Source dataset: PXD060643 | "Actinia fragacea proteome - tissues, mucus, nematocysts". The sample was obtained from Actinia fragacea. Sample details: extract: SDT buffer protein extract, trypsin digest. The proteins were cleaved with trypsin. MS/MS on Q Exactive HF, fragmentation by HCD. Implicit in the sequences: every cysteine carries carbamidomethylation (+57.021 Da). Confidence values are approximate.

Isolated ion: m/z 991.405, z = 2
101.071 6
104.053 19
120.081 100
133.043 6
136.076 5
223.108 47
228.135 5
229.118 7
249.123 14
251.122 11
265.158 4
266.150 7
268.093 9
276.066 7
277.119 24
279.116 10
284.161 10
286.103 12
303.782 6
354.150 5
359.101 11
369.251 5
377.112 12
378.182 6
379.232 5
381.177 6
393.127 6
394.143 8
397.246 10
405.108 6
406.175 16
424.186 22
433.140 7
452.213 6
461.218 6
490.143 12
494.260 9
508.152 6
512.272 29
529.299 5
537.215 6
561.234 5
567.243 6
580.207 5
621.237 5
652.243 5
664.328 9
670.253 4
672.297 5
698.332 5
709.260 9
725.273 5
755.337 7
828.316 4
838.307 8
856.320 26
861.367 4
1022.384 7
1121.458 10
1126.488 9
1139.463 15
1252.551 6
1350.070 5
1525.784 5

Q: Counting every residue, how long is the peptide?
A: Length: 17 residues.

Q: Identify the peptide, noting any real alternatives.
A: EFFMDGEPSVIDCTMFG (prob. 99%)

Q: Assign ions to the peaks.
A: y2 223.108 | y3 354.150 | y10 1126.488 | b2 277.119 | b3 424.186 | b5 670.253 | b7 856.320 | b10 1139.463 | b11 1252.551 | b3-18 406.175 | b4-18 537.215 | b5-18 652.243 | b6-18 709.260 | b7-18 838.307 | b9-18 1022.384 | b10-18 1121.458 | a2 249.123 | a7 828.316 | internal ID 229.118 | internal FM-28 251.122 | internal PSV-18 266.150 | internal DC 276.066 | internal FM 279.116 | internal PSV 284.161 | internal DCT-18 359.101 | internal DCT 377.112 | internal CTM 393.127 | internal FMD 394.143 | internal PSVI 397.246 | internal MDGE 433.140 | internal DCTM 508.152 | internal PSVID 512.272 | internal PSVIDC 672.297 | immonium M 104.053 | immonium F 120.081 | immonium C(cam) 133.043

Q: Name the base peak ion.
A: Peak at m/z 120.081, assigned immonium F: the immonium ion of phenylalanine.

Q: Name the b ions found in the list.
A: b2, b3, b5, b7, b10 and b11.